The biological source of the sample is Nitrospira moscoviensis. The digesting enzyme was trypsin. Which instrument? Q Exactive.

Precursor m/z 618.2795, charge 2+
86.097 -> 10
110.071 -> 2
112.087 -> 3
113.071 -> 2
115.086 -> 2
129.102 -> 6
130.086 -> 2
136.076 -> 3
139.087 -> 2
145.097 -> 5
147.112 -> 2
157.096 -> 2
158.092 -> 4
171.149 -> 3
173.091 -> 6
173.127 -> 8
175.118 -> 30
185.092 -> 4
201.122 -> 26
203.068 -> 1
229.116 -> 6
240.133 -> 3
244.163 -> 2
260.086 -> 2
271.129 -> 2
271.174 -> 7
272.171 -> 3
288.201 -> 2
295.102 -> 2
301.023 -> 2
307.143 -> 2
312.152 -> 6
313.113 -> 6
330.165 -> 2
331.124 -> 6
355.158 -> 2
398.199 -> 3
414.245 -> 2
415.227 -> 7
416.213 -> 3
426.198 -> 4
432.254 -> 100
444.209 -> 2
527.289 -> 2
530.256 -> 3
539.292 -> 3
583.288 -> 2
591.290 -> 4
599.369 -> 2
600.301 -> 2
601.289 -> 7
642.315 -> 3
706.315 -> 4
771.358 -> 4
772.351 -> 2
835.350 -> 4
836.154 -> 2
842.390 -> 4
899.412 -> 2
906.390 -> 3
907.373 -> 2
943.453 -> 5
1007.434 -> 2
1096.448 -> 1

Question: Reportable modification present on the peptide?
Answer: Yes, specifically oxidation on M8.

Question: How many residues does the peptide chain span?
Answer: The peptide is 11 residues long.

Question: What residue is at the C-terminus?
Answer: It is arginine (R).

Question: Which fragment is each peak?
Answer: 86.097 (imm(L/I)), 112.087 (imm(R-NH3)), 158.092 (y1-NH3+), 175.118 (y1+), 201.122 (a2+), 229.116 (b2+), 272.171 (y2+), 312.152 (b3-H2O+), 330.165 (b3+), 527.289 (y5-CH4SO+), 530.256 (b5+), 591.290 (y5+), 642.315 (y6-CH4SO+), 706.315 (y6+), 771.358 (y7-CH4SO+), 835.350 (y7+), 906.390 (y8+), 1007.434 (y9+)

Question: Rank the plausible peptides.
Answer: DITAEDAM[Oxidation]TPR (99%)

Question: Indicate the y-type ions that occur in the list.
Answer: y1, y2, y5, y6, y7, y8 and y9.

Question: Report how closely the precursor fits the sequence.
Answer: Expected m/z 618.2823; deviation -4.5 ppm.

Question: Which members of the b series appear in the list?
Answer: b2, b3 and b5.

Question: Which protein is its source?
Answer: HlyC/CorC family transporter (NITMOv2_2300, A0A0K2GCM9), residues 196 to 206.